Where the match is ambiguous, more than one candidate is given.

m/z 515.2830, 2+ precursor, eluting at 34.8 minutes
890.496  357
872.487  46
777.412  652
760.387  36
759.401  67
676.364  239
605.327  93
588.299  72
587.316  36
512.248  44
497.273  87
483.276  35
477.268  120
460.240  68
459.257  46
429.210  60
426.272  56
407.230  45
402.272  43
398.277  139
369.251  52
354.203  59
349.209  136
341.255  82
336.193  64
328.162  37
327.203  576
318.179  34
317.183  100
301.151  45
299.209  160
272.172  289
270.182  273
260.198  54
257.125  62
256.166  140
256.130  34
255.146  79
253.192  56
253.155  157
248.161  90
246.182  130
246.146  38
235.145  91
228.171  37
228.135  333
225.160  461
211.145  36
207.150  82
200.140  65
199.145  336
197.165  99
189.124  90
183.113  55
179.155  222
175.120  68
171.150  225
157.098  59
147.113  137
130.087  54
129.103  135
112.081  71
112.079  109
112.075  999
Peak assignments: 112.08 a1, 129.10 y1-H2O, 130.09 y1-NH3, 147.11 y1, 225.16 a2, 235.15 b2-H2O, 248.16 y2, 253.16 b2, 257.13 int(QQ), 301.15 int(TAQ), 328.16 int(AQQ), 336.19 b3-H2O, 349.21 y3, 354.20 b3, 407.23 b4-H2O, 429.21 int(TAQQ), 459.26 y4-H2O, 460.24 y4-NH3, 477.27 y4, 587.32 y5-H2O, 588.30 y5-NH3, 605.33 y5, 676.36 y6, 759.40 y7-H2O, 760.39 y7-NH3, 777.41 y7, 872.49 y8-H2O, 890.50 y8
Candidate: (ac)-PLTAQQTTK
Confidence: 0.99
Error: +1.2 ppm
Cleavages seen: 8 of 8
Protein match: Fibronectin (FN1, P02751)
Measured neutral mass: 1028.551 Da
Order not shown by the fragments: none

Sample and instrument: The sample derives from Homo sapiens. Experimental condition: clinical group: histologically normal; time: fetal; material: placenta; extract: basic reversed-phase peptide fractionation; method: basic reversed-phase fractionation, LTQ Orbitrap Elite; fraction: 15. The digestion used trypsin. Frag. method: HCD.